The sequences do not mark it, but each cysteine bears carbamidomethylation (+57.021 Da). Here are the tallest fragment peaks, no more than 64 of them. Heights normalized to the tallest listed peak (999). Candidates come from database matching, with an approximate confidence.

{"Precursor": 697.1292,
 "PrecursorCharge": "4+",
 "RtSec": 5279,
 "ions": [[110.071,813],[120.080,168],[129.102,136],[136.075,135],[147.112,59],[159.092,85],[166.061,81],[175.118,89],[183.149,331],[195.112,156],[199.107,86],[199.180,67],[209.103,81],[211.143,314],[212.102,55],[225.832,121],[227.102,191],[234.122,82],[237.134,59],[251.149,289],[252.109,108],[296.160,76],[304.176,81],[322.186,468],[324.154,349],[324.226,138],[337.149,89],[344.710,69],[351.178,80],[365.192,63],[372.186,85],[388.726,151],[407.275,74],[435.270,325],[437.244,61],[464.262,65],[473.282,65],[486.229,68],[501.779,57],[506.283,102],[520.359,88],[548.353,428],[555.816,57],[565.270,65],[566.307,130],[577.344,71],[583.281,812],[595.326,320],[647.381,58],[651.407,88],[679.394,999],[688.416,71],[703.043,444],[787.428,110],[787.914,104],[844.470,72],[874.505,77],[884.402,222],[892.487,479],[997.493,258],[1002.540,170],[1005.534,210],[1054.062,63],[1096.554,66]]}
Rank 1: LHALLMPPEPIIINHVISVDPND[Dehydrated]QK
Assignment confidence: strong
Mods: dehydration on D23 | Molecular formula: C127H205N33O35S | Error: -4.3 ppm | Matched intensity: 82% | Cleavages seen: 14 of 24 | Protein's organism: Homo sapiens | Order not shown by the fragments: L1-H2, P8-E9, P10-H15, S18-D20, D23-Q24
Fragment assignments: 147.112 [y1] | 372.186 [y3] | 486.229 [y4] | 583.281 [y5] | 884.402 [y8] | 997.493 [y9] | 1096.554 [y10] | 892.487 [y16(2+)] | 595.326 [y16(3+)] | 1005.534 [y18(2+)] | 1054.062 [y19(2+)] | 703.043 [y19(3+)] | 251.149 [b2] | 322.186 [b3] | 435.270 [b4] | 548.353 [b5] | 679.394 [b6] | 388.726 [b7(2+)] | 1002.540 [b9] | 501.779 [b9(2+)] | 129.102 [y1-H2O] | 565.270 [y5-H2O] | 304.176 [b3-H2O] | 407.275 [a4] | 520.359 [a5] | 183.149 [int. PI-CO] | 195.112 [int. PP] | 199.107 [int. PE-CO] | 209.103 [int. HA] | 211.143 [int. PI] | 212.102 [int. PN] | 227.102 [int. PE] | 237.134 [int. HV] | 252.109 [int. NH] | 324.154 [int. PPE] | 324.226 [int. PII] | 351.178 [int. NHV] | 365.192 [int. INH] | 464.262 [int. INHV] | 688.416 [int. PIIINH] | 110.071 [H immonium]

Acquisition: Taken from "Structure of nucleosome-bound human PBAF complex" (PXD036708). Sample source (organism): Homo sapiens. Experimental condition: strain: Expi293F; material: purified recombinant PBAF complex bound to acetylated nucleosome; treatment: DSS cross-linking with ADP-BeF3. Enzymatic digestion was performed using trypsin. Measured on Q Exactive (HCD).